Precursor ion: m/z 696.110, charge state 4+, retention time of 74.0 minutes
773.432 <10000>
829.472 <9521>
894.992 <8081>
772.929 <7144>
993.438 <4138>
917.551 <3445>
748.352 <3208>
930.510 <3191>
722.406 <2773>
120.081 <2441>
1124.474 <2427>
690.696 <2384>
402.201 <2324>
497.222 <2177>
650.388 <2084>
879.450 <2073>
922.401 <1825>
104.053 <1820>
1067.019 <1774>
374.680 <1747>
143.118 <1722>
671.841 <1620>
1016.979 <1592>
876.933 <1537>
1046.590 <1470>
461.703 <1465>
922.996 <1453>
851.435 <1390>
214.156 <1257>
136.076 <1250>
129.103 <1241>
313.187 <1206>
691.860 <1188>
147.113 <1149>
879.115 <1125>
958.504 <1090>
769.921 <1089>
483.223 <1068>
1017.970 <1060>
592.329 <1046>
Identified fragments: [(147.11, "y1"), (650.39, "y5"), (917.55, "y8"), (1046.59, "y9"), (592.33, "y10 2+"), (722.41, "y12 2+"), (772.93, "y13 2+"), (829.47, "y14 2+"), (894.99, "y15 2+"), (930.51, "y16 2+"), (922.40, "b7"), (461.70, "b7 2+"), (993.44, "b8"), (497.22, "b8 2+"), (1124.47, "b9"), (1016.98, "b17 2+"), (129.10, "y1-H2O"), (104.05, "imm. M"), (120.08, "imm. F"), (136.08, "imm. Y"), (773.43, "y13 2+ isotope")]
Candidate: (carb)-FDKIEDMAMLTFLHEPAVLYNLK (very high)
Modified residues: carbamylation on the N-terminus; Protein: Myosin-7 (MYH7, P12883); Residues: 84-106; Protein's organism: Homo sapiens; Order not shown by the fragments: F1-M7, F12-L13, P16-A17, L19-L22

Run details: The sample is from Homo sapiens. The sample: clinical group: histologically normal; time: adult; material: heart; extract: SDS-PAGE gel protein fractionation; method: gel fractionation, LTQ Orbitrap Velos; fraction: 08. The enzyme used for digestion was trypsin. Note that fragmentation was by HCD.